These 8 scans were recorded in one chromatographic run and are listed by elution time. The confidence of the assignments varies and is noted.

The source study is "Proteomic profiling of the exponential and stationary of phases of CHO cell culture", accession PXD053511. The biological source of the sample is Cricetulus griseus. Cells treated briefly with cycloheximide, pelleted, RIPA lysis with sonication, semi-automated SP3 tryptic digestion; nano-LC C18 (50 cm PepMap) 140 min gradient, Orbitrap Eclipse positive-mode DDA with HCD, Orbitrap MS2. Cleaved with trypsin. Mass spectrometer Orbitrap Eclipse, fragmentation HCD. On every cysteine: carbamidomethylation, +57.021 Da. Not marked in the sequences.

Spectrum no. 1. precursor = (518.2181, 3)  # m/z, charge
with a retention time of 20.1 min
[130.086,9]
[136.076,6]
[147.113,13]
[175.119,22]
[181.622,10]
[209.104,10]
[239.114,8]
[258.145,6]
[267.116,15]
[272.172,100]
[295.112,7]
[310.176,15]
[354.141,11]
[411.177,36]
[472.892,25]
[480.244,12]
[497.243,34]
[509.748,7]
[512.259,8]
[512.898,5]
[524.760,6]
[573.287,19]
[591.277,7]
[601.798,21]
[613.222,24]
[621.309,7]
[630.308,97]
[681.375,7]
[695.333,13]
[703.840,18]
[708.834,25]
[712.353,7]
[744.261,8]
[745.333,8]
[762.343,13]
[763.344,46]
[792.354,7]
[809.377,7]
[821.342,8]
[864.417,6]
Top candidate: AHDSSDMNSQGFEK, probability 0.90
What each peak is:
  147.113 y1
  480.244 y4
  695.333 y6
  809.377 y7
  209.104 b2
  613.222 b6
  744.261 b7
  130.086 y1-NH3
  258.145 y2-H2O
  591.277 y5-NH3
  792.354 y7-NH3

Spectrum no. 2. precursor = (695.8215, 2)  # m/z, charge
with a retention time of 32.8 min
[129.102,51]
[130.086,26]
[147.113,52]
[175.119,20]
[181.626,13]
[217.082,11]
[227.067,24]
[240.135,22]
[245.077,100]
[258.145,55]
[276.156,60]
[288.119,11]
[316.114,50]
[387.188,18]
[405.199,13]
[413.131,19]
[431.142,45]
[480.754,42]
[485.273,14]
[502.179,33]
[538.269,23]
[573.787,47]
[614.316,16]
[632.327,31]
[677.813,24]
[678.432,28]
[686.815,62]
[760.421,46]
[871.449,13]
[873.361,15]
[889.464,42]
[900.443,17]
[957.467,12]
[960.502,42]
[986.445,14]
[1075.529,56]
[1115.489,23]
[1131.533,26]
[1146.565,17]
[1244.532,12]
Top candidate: QMSSGPEEQLER, probability 0.85
What each peak is:
  175.119 y1
  900.443 y7
  957.467 y8
  1131.533 y10
  686.815 p-H2O++

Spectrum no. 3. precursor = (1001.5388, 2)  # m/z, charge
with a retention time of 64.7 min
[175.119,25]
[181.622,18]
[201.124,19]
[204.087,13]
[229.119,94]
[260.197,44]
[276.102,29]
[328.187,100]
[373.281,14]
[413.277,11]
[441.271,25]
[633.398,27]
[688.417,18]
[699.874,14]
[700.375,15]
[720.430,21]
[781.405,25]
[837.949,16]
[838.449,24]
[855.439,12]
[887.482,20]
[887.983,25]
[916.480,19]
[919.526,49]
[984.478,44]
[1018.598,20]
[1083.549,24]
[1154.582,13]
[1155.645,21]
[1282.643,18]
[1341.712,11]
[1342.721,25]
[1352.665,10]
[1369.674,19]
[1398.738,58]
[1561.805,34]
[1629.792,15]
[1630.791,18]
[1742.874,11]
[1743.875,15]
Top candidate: VEVLYGGEHVAQSPYILK, probability 0.99
What each peak is:
  260.197 y2
  373.281 y3
  633.398 y5
  720.430 y6
  919.526 y8
  1018.598 y9
  1155.645 y10
  1341.712 y12
  1398.738 y13
  699.874 y13++
  1561.805 y14
  781.405 y14++
  837.949 y15++
  887.482 y16++
  229.119 b2
  328.187 b3
  441.271 b4
  984.478 b9
  1083.549 b10
  1154.582 b11
  1282.643 b12
  1369.674 b13
  1629.792 b15
  1742.874 b16
  201.124 a2
  413.277 a4
  700.375 y13++ isotope
  838.449 y15++ isotope
  887.983 y16++ isotope
  1630.791 b15 isotope
  1743.875 b16 isotope

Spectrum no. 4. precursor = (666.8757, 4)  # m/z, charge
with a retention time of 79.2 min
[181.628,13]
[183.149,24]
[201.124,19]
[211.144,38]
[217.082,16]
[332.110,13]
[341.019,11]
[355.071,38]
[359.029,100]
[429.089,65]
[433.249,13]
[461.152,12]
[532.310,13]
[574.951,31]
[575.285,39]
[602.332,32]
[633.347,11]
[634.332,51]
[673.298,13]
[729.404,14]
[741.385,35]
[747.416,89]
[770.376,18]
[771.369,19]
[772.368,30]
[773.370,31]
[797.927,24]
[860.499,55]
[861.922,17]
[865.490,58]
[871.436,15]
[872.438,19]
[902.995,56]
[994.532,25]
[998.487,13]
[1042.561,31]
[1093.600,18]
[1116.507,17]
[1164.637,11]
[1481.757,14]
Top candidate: HPLTGQLLPLITDTAVEPHVGTGAVK, probability 0.90
What each peak is:
  532.310 y6
  865.490 y9
  433.249 y9++
  994.532 y10
  1093.600 y11
  1164.637 y12
  633.347 y13++
  1481.757 y15
  741.385 y15++
  797.927 y16++
  902.995 y18++
  602.332 y18+++
  634.332 b6
  747.416 b7
  860.499 b8
  729.404 b7-H2O
  183.149 int PL-CO
  211.144 int PL
  217.082 int TD

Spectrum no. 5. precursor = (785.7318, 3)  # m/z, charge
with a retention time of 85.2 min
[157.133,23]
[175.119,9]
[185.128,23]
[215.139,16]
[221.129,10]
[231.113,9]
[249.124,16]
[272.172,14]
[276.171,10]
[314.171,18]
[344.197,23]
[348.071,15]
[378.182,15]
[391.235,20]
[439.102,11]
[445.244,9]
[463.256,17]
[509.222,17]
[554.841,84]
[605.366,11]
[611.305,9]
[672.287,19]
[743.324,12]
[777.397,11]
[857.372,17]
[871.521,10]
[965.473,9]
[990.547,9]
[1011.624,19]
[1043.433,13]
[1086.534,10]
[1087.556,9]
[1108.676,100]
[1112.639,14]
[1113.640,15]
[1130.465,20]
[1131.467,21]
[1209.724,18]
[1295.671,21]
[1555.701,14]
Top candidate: ALELFVKPDVLSGENAYMCAK, probability 0.99
What each peak is:
  378.182 y3
  509.222 y4
  672.287 y5
  743.324 y6
  857.372 y7
  1043.433 y9
  1130.465 y10
  185.128 b2
  314.171 b3
  1112.639 b10
  157.133 a2
  1113.640 b10 isotope
  1131.467 y10 isotope
Probably co-isolated: FTITPPTAQVVGVLK (2+, m/z 785.97): b2 249.124, b4 463.256, y10 1011.624, y11 1108.676, y12 1209.724

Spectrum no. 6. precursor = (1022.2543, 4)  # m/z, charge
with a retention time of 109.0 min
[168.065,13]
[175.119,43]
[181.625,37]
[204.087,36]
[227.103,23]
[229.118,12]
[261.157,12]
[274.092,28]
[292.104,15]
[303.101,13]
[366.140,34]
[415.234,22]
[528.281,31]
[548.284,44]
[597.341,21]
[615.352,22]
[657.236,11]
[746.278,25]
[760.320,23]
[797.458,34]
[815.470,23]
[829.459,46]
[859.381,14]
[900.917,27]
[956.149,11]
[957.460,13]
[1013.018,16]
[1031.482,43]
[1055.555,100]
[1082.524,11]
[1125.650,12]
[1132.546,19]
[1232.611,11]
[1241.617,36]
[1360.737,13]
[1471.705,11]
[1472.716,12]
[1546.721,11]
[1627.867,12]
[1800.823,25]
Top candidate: VTPVFASIPSDMTVEVGTNVQLPCSSQGEPEPAITWNK, probability 0.60
What each peak is:
  261.157 y2
  548.284 y4
  829.459 y7
  415.234 y7++
  1055.555 y9
  528.281 y9++
  1241.617 y11
  1800.823 y16
  900.917 y16++
  957.460 y17++
  615.352 b6
  815.470 b8
  597.341 b6-H2O
  797.458 b8-H2O
  227.103 int EP
  229.118 int VE

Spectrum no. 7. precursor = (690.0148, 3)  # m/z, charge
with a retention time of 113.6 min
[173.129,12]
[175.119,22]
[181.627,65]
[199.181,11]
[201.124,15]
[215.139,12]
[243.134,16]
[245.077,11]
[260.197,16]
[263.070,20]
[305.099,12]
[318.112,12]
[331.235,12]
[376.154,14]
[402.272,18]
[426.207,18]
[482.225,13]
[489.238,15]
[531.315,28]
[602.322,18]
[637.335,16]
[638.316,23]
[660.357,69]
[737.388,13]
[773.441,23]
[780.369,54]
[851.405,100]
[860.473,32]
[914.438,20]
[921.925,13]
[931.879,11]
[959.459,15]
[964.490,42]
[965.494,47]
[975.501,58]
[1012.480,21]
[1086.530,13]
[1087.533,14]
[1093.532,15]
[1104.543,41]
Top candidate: FRDFVDALEDSLEEAALK, probability 0.99
What each peak is:
  260.197 y2
  331.235 y3
  402.272 y4
  531.315 y5
  660.357 y6
  773.441 y7
  860.473 y8
  975.501 y9
  1104.543 y10
  780.369 b6
  851.405 b7
  426.207 b7++
  964.490 b8
  1093.532 b9
  1086.530 y10-H2O
  173.129 int SL-CO
  201.124 int SL
  215.139 int LE-CO
  243.134 int LE
  245.077 int ED
  965.494 b8 isotope
  1087.533 y10-H2O isotope

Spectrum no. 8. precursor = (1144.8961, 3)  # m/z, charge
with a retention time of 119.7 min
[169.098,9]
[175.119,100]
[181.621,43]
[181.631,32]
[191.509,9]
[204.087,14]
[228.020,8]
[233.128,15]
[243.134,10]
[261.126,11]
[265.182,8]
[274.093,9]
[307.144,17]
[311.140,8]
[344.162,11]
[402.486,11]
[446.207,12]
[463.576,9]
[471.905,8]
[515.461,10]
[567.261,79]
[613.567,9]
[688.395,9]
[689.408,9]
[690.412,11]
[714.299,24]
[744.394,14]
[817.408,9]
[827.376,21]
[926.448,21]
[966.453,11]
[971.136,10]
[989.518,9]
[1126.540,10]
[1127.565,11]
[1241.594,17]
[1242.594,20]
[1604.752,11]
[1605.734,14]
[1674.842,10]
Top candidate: LELPQYTASGSDVENPYTLIDSLVLM[Oxidation]PYCK, probability 0.90
What each peak is:
  307.144 y2
  567.261 y4
  714.299 y5
  827.376 y6
  926.448 y7
  1241.594 y10
  243.134 b2
  744.394 b6
  1604.752 b15
  1242.594 y10 isotope